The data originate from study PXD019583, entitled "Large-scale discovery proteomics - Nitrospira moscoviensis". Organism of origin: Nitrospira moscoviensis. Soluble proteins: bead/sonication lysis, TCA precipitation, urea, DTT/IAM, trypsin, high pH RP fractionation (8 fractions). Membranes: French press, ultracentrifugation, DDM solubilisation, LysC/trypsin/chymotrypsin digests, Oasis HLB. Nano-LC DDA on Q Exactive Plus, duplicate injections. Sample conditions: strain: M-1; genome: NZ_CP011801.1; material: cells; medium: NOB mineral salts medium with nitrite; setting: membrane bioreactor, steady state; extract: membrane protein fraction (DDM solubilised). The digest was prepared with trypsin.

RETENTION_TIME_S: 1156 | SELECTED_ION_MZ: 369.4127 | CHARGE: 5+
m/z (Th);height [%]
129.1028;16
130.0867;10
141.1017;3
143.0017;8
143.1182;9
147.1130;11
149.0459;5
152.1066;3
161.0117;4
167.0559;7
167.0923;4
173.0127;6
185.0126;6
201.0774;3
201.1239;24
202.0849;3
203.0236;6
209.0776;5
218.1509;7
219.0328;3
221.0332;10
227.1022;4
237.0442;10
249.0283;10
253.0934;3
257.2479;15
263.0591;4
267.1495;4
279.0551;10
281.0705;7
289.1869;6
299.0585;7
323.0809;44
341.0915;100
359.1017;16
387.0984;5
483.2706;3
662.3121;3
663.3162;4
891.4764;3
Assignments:
* 147.1130 = y1 +K
* 218.1509 = y2 +A
* 289.1869 = y3 +A
* 483.2706 = y5 +GH
* 129.1028 = y1-H2O
* 130.0867 = y1-NH3
* 201.1239 = y2-NH3
* 227.1022 = b2-NH3
Suggested sequence: KDLGLDHIRQALGHAAK
Confidence: 90%
Mods: none; Share of listed intensity explained: 20%; Cleavages seen: 4 of 16; From protein: Probable cytosol aminopeptidase (pepA, A0A0K2G6Y2); Taxon: Nitrospira moscoviensis; Observed mass: 1842.027 Da; Residues the ladder does not order: K1-L12, G13-H14